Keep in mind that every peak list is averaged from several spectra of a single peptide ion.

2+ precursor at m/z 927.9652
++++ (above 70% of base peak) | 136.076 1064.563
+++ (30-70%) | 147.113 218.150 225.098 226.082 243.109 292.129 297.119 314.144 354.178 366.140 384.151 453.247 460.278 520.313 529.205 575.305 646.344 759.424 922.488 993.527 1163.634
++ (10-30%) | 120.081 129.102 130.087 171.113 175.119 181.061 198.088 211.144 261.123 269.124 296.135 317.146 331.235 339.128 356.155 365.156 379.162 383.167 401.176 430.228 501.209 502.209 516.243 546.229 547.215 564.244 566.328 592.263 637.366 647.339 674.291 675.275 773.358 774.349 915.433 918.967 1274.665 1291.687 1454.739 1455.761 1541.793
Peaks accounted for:
| m/z | ion |
|---|---|
| 129.10 | y1-H2O |
| 130.09 | y1-NH3 |
| 136.08 | Y immonium |
| 147.11 | y1 |
| 171.11 | int. VA |
| 218.15 | y2 |
| 225.10 | b2-H2O |
| 226.08 | b2-NH3 |
| 243.11 | b2 |
| 292.13 | int. YQ |
| 296.14 | b3-H2O |
| 297.12 | b3-NH3 |
| 314.14 | b3 |
| 331.24 | y3 |
| 379.16 | int. SYQ |
| 383.17 | b4-H2O |
| 384.15 | b4-NH3 |
| 401.18 | b4 |
| 460.28 | y4 |
| 546.23 | b5-H2O |
| 547.22 | b5-NH3 |
| 564.24 | b5 |
| 575.31 | y5 |
| 646.34 | y6 |
| 647.34 | y6 iso1 |
| 674.29 | b6-H2O |
| 675.28 | b6-NH3 |
| 759.42 | y7 |
| 773.36 | b7-H2O |
| 774.35 | b7-NH3 |
| 915.43 | b9-H2O |
| 918.97 | precursor-H2O²⁺ |
| 922.49 | y8 |
| 993.53 | y9 |
| 1064.56 | y10 |
| 1163.63 | y11 |
| 1274.67 | y12-NH3 |
| 1291.69 | y12 |
| 1454.74 | y13 |
| 1455.76 | y13 iso1 |
| 1541.79 | y14 |
Best match: QNASYQVAAYLADEIAK
Assignment confidence: 99%
Modifications: none
Formula: C82H127N21O28
Intensity explained: 71%
Bond coverage: 15 of 16

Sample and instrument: The sample comes from Escherichia coli. Tandem mass spectra were obtained by HCD.